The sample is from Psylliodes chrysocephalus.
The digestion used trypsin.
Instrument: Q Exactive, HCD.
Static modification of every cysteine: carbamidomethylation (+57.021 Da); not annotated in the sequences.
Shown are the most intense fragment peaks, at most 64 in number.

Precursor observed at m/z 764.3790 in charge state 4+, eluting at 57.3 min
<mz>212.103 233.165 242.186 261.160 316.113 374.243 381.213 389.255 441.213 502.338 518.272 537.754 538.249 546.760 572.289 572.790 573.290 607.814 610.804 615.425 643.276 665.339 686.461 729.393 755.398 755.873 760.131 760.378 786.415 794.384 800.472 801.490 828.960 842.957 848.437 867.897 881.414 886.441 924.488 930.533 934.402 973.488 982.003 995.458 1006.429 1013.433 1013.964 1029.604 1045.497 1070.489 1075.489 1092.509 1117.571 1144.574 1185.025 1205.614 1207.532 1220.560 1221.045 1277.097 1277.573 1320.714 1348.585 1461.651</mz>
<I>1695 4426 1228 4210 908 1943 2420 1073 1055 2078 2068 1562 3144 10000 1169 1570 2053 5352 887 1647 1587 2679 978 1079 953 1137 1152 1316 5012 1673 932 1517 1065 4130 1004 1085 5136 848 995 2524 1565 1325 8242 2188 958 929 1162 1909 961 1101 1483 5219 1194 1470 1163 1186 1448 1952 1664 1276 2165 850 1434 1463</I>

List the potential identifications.
KLFILADEVYQHNIYDPNSEFHSFK, confident

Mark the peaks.
| m/z | ion |
|---|---|
| 212.103 | PN internal |
| 233.165 | LF-CO internal |
| 242.186 | b(2) |
| 261.160 | LF internal |
| 316.113 | ADE internal |
| 374.243 | LFI internal |
| 381.213 | y(3) |
| 389.255 | b(3) |
| 441.213 | y(7)^2 |
| 502.338 | b(4) |
| 518.272 | y(4) |
| 537.754 | y(9)-H2O^2 |
| 538.249 | y(9)-NH3^2 |
| 546.760 | y(9)^2 |
| 615.425 | b(5) |
| 665.339 | y(5) |
| 686.461 | b(6) |
| 729.393 | b(12)^2 |
| 760.131 | prec-NH3^4 |
| 760.378 | prec-NH3^4+i |
| 786.415 | b(13)^2 |
| 794.384 | y(6) |
| 801.490 | b(7) |
| 842.957 | b(14)^2 |
| 867.897 | y(14)^2 |
| 881.414 | y(7) |
| 924.488 | b(15)^2 |
| 930.533 | b(8) |
| 973.488 | b(16)-NH3^2 |
| 982.003 | b(16)^2 |
| 995.458 | y(8) |
| 1029.604 | b(9) |
| 1075.489 | y(9)-NH3 |
| 1092.509 | y(9) |
| 1185.025 | y(19)^2 |
| 1207.532 | y(10) |
| 1277.097 | y(21)^2 |
| 1320.714 | b(11) |

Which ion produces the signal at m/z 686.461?
The ion at m/z 686.461 is b(6), corresponding to the first 6 residues (KLFILA), charge 1+.

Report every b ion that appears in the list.
b2, b3, b4, b5, b6, b7, b8, b9, b11, b12, b13, b14, b15 and b16.